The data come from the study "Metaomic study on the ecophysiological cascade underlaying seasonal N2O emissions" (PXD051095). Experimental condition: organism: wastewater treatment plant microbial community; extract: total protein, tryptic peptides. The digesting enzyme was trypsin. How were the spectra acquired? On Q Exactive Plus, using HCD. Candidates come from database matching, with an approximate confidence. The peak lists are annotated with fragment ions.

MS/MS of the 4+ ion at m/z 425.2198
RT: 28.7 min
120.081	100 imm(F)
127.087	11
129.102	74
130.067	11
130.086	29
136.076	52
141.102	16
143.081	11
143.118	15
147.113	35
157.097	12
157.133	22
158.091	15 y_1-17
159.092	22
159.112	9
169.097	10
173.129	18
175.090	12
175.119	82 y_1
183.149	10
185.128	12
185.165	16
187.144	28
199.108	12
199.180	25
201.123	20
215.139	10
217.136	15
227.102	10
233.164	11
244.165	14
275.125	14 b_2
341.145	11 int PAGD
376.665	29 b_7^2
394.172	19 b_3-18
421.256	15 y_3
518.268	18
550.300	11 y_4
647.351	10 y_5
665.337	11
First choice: HHHPAGDLVSPEFVR
Conf.: fairly confident
Could also be: none found
Mods: none
Precursor mass error: +3.9 ppm
Explained intensity: 35%
Backbone bonds with an ion: 6 of 14
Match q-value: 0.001
Neutral mass: 1696.850 Da
Order not fixed by the main ion series: H3-D7, L8-S10, F13-V14